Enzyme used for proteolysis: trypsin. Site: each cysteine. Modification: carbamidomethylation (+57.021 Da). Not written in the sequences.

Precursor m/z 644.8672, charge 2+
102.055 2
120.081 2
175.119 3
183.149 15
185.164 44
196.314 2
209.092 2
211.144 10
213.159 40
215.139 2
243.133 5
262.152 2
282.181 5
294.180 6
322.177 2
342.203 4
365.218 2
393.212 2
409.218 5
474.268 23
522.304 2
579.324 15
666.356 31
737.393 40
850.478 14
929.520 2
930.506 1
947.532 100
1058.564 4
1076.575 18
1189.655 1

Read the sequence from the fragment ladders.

In neutral form, the 2+ precursor at m/z 644.8672 has a mass of 1287.720 Da.

Series: y; read from: C-terminus; start: water plus a proton (19.018):
y1 175.119: +156.101 = R
y2 262.152: +87.033 = S
y3 409.218: +147.066 = F
y4 522.304: +113.086 = L/I
y5 579.324: +57.020 = G
y6 666.356: +87.032 = S
y7 737.393: +71.037 = A
y8 850.478: +113.085 = L/I
y9 947.532: +97.054 = P
y10 1076.575: +129.043 = E
y11 1189.655: +113.080 = L/I
Subtract the last y ion from the whole peptide (MH+): 99.07 = V

b-ion series, N-terminus onward, starting at 1.007 (a proton):
b2 213.159: +212.152 = a gap that fits L/I + V (order open)
b3 342.203: +129.044 = E

The peptide comes out as VLEPLASGLFSR, calculated mass 1287.719 Da. The masses do not tell L from I, so that choice is not read from the ladders.

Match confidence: 99%
Fragment matches:
imm E: 102.06
imm F: 120.08
y1: 175.12
internal-PL-CO: 183.15
a2: 185.16
internal-PL: 211.14
b2: 213.16
internal-LE-CO: 215.14
internal-LE: 243.13
y2: 262.15
internal-PLA: 282.18
b3: 342.20
y3: 409.22
y9^2+: 474.27
y4: 522.30
y5: 579.32
y6: 666.36
y7: 737.39
y8: 850.48
y9-H2O: 929.52
y9-NH3: 930.51
y9: 947.53
y10-H2O: 1058.56
y10: 1076.58
y11: 1189.66